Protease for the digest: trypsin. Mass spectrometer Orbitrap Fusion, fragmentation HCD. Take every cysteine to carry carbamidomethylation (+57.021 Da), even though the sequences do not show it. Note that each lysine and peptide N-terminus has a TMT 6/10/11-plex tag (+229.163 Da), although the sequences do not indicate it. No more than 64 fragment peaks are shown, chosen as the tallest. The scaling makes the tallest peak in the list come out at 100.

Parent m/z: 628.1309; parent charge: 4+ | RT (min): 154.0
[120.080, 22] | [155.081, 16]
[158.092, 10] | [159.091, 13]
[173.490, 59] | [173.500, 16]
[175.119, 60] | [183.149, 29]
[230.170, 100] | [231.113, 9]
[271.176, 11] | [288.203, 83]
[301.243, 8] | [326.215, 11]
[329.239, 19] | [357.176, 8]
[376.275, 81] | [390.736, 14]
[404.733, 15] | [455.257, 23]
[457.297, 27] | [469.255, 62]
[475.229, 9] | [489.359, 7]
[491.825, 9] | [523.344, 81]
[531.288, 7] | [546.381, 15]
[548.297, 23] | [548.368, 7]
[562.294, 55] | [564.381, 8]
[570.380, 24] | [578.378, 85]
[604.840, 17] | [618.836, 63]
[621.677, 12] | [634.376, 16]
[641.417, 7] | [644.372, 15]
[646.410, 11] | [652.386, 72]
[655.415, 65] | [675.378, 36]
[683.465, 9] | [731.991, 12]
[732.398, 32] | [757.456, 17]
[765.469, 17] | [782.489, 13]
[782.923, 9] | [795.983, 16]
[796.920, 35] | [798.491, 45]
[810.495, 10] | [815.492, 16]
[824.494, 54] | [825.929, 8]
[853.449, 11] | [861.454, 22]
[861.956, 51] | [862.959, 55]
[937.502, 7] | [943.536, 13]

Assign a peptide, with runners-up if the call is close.
1. VQILDKPGPPSGPIEFK [firm]

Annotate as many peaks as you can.
376.275 y1, 523.344 y2, 652.386 y3, 765.469 y4, 329.239 b1, 457.297 b2, 570.380 b3, 683.465 b4, 798.491 b5, 578.378 b6^2, 655.415 b8^2, 795.983 b11^2, 824.494 b12^2, 634.376 y3-18, 646.410 b8-18^2, 815.492 b12-18^2, 301.243 a1, 120.080 imm(F), 230.170 tag ion

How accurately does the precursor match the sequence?
By calculation the m/z is 628.1304, which means an error of +0.8 ppm.

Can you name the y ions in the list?
y1, y2, y3 and y4.

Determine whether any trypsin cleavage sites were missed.
No site was missed.